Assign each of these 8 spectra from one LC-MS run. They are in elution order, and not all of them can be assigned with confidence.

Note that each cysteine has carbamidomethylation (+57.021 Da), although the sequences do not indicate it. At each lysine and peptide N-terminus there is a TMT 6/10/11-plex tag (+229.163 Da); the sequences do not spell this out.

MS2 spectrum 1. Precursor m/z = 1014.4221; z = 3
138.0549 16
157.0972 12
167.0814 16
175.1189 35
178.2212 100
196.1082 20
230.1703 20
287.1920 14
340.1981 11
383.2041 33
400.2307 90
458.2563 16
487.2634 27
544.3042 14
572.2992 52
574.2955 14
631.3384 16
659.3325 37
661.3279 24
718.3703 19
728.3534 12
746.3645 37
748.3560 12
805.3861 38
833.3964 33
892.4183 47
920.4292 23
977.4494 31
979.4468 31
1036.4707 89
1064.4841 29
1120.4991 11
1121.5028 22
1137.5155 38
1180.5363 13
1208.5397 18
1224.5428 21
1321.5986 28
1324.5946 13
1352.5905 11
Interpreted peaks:
* 175.1189 = y1+
* 400.2307 = y4+
* 487.2634 = y5+
* 574.2955 = y6+
* 661.3279 = y7+
* 748.3560 = y8+
* 805.3861 = y9+
* 892.4183 = y10+
* 979.4468 = y11+
* 1036.4707 = y12+
* 1137.5155 = y13+
* 1224.5428 = y14+
* 1321.5986 = y15+
* 287.1920 = b1+
* 458.2563 = b4+
* 572.2992 = b5+
* 659.3325 = b6+
* 746.3645 = b7+
* 833.3964 = b8+
* 920.4292 = b9+
* 977.4494 = b10+
* 1064.4841 = b11+
* 1121.5028 = b12+
* 1208.5397 = b13+
* 1352.5905 = b15+
* 383.2041 = y4-NH3+
* 1120.4991 = y13-NH3+
* 728.3534 = b7-H2O+
* 544.3042 = a5+
* 631.3384 = a6+
* 718.3703 = a7+
* 1180.5363 = a13+
* 1324.5946 = a15+
* 230.1703 = tag ion
Candidates:
- GGGGNSSSSGSGSGSGSGS[+79.9663]PSTGSSGSSSSPGAR	likely, 80%
- GGGGNSSSSGSGSGSGS[+79.9663]GSPSTGSSGSSSSPGAR	long shot, 15%

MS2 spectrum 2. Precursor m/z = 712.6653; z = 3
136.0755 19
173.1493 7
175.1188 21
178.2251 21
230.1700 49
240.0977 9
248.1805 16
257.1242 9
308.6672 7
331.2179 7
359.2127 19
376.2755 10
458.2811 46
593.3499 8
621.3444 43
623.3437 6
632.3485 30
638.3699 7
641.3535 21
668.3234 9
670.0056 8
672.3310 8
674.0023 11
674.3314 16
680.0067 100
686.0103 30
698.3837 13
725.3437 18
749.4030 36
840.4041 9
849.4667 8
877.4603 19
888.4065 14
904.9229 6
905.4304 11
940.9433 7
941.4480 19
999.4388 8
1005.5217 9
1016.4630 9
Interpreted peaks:
* 175.1188 = y1+
* 308.6672 = y6++
* 359.2127 = b1+
* 458.2811 = b2+
* 621.3444 = b3+
* 749.4030 = b4+
* 877.4603 = b5+
* 1005.5217 = b6+
* 905.4304 = y9-H3PO4+
* 840.4041 = y15-H3PO4++
* 331.2179 = a1+
* 593.3499 = a3+
* 849.4667 = a5+
* 680.0067 = precursor-H3PO4+++
* 257.1242 = int. QQ
* 136.0755 = immonium Y
* 230.1700 = tag ion
Candidates:
- EVYQQQQYGS[+79.9663]GGRGNR	near certain, 98%

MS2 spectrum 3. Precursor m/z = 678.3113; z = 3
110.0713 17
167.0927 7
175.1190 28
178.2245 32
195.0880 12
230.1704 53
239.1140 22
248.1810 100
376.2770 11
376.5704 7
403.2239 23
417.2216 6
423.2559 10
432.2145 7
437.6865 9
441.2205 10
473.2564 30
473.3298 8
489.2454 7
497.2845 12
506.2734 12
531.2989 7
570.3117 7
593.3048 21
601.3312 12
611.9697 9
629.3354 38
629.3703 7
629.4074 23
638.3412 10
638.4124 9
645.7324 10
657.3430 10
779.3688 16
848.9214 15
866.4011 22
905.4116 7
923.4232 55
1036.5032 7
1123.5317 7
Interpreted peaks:
* 175.1190 = y1+
* 506.2734 = y4+
* 593.3048 = y5+
* 779.3688 = y7+
* 866.4011 = y8+
* 923.4232 = y9+
* 1036.5032 = y10+
* 1123.5317 = y11+
* 489.2454 = y4-NH3+
* 905.4116 = y9-H2O+
* 638.3412 = b4-H3PO4+
* 110.0713 = immonium H
* 230.1704 = tag ion
Candidates:
- T[+79.9663]HSTSSSIGSGESPFSR	toss-up, 45%
- THS[+79.9663]TSSSIGSGESPFSR	long shot, 20%
- THSTSS[+79.9663]SIGSGESPFSR	long shot, 10%
- THSTS[+79.9663]SSIGSGESPFSR	long shot, 10%

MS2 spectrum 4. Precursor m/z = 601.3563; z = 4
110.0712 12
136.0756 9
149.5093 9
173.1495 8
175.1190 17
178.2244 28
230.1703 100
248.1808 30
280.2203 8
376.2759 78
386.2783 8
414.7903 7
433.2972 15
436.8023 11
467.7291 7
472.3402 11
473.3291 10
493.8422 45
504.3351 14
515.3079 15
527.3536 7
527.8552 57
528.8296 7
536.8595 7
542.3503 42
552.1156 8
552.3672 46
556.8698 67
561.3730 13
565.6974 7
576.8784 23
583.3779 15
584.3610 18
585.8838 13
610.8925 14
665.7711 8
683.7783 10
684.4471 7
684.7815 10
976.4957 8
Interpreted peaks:
* 376.2759 = y1+
* 433.2972 = y2+
* 493.8422 = y5++
* 386.2783 = b3++
* 436.8023 = b4++
* 576.8784 = y7-H3PO4++
* 527.8552 = b6-H3PO4++
* 230.1703 = tag ion
Candidates:
- LKATVT[+79.9663]PS[+79.9663]PVKGK	near certain, 98%

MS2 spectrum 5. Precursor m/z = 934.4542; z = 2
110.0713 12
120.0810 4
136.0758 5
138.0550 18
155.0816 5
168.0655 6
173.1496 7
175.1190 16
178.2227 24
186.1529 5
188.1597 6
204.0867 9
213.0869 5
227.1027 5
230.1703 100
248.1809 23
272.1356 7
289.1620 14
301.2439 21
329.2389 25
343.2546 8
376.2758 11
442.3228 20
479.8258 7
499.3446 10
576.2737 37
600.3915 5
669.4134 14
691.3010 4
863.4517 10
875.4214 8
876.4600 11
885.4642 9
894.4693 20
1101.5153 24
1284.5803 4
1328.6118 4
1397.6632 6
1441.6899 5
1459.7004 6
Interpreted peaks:
* 175.1190 = y1+
* 289.1620 = y2+
* 576.2737 = y5+
* 691.3010 = y6+
* 875.4214 = y8+
* 1101.5153 = y10+
* 329.2389 = b1+
* 442.3228 = b2+
* 499.3446 = b3+
* 600.3915 = b4+
* 272.1356 = y2-NH3+
* 1328.6118 = y13-H3PO4+
* 1441.6899 = y14-H3PO4+
* 669.4134 = b5-H3PO4+
* 301.2439 = a1+
* 885.4642 = precursor-H3PO4++
* 227.1027 = int. PE
* 230.1703 = tag ion
Candidates:
- VLGTS[+79.9663]PEAIDSAENR	near certain, 99%

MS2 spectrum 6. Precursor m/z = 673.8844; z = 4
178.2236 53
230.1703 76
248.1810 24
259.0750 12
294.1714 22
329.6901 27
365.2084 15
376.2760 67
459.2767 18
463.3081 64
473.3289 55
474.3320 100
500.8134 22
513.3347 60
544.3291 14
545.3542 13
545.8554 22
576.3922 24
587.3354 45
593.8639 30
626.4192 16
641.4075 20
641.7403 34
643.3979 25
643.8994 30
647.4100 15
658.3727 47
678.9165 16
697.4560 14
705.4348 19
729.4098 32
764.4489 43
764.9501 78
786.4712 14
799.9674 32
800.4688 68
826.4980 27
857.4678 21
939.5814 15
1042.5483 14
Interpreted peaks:
* 376.2760 = y1+
* 463.3081 = y2+
* 576.3922 = y3+
* 705.4348 = y4+
* 500.8134 = b5++
* 544.3291 = b6++
* 593.8639 = b7++
* 643.3979 = b8++
* 678.9165 = b9++
* 764.4489 = b12++
* 799.9674 = b13++
* 587.3354 = int. KND
* 230.1703 = tag ion
* 643.8994 = b8++ isotope
* 764.9501 = b12++ isotope
Candidates:
- AIKNDSVVAGGGAIEM[+15.9949]ELSK	near certain, 99%

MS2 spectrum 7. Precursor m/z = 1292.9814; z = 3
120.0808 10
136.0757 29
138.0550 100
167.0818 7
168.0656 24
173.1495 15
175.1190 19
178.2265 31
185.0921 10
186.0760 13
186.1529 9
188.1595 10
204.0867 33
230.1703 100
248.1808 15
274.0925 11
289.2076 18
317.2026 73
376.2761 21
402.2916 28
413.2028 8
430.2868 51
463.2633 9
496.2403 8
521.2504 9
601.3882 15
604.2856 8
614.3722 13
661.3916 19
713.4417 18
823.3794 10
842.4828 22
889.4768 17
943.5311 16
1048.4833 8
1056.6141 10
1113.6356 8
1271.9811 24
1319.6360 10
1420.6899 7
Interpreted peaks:
* 175.1190 = y1+
* 521.2504 = y4+
* 317.2026 = b1+
* 430.2868 = b2+
* 614.3722 = b4+
* 713.4417 = b5+
* 842.4828 = b6+
* 943.5311 = b7+
* 1056.6141 = b8+
* 1113.6356 = b9+
* 1048.4833 = y9-CH4SO+
* 604.2856 = y10-H2O++
* 1319.6360 = y12-CH4SO+
* 1420.6899 = y13-CH4SO+
* 289.2076 = a1+
* 402.2916 = a2+
* 413.2028 = int. PSVE
* 230.1703 = tag ion
Candidates:
- SLPSVETLGCTSVICSDKTGTLTTNQM[+15.9949]SVCR	very likely, 90%

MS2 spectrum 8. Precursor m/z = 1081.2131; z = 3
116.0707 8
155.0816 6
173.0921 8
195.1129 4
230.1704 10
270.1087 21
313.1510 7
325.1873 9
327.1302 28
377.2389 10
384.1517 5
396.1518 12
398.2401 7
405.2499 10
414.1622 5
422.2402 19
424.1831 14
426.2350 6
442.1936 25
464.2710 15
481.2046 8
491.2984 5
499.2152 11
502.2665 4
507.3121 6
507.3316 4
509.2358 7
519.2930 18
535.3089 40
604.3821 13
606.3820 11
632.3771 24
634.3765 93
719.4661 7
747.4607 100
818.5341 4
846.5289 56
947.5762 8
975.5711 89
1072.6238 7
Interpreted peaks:
* 116.0707 = y1+
* 173.0921 = y2+
* 442.1936 = y5+
* 499.2152 = y6+
* 377.2389 = b1+
* 464.2710 = b2+
* 535.3089 = b3+
* 634.3765 = b4+
* 747.4607 = b5+
* 846.5289 = b6+
* 975.5711 = b7+
* 1072.6238 = b8+
* 155.0816 = y2-H2O+
* 270.1087 = y3-H2O+
* 327.1302 = y4-H2O+
* 424.1831 = y5-H2O+
* 481.2046 = y6-H2O+
* 507.3121 = a3+
* 606.3820 = a4+
* 719.4661 = a5+
* 818.5341 = a6+
* 947.5762 = a7+
* 195.1129 = int. PP
* 313.1510 = int. PSAG
* 325.1873 = int. PLN
* 405.2499 = int. PPPL
* 422.2402 = int. PPLN
* 426.2350 = int. PSAGL
* 519.2930 = int. PPPLN
* 632.3771 = int. PPPLNL
* 230.1704 = tag ion
Candidates:
- FSAVLVEPPPLNLPSAGLS[+79.9663]SQELSGPGDGP	long shot, 25%
- FSAVLVEPPPLNLPS[+79.9663]AGLSSQELSGPGDGP	long shot, 25%
- FSAVLVEPPPLNLPSAGLSS[+79.9663]QELSGPGDGP	long shot, 25%
- FSAVLVEPPPLNLPSAGLSSQELS[+79.9663]GPGDGP	long shot, 10%

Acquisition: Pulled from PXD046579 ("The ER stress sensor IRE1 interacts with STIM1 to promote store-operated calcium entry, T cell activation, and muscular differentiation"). Organism(s): Mus musculus. Lysis, trypsin digestion, TMT labelling, pooling, Fe-NTA phosphopeptide enrichment; nanoLC C18 180 min gradient on Orbitrap Fusion Lumos, DDA with HCD MS2 in Orbitrap. Experimental condition: strain: mouse embryonic fibroblasts; material: cells; medium: 25 mM glucose medium; extract: Fe-NTA phosphopeptide enrichment; mixed genotypes: IRE1 knockout and IRE1 knockout with IRE1-HA re-expression. The proteins were cleaved with trypsin. Spectra were recorded on Orbitrap Fusion Lumos using HCD fragmentation.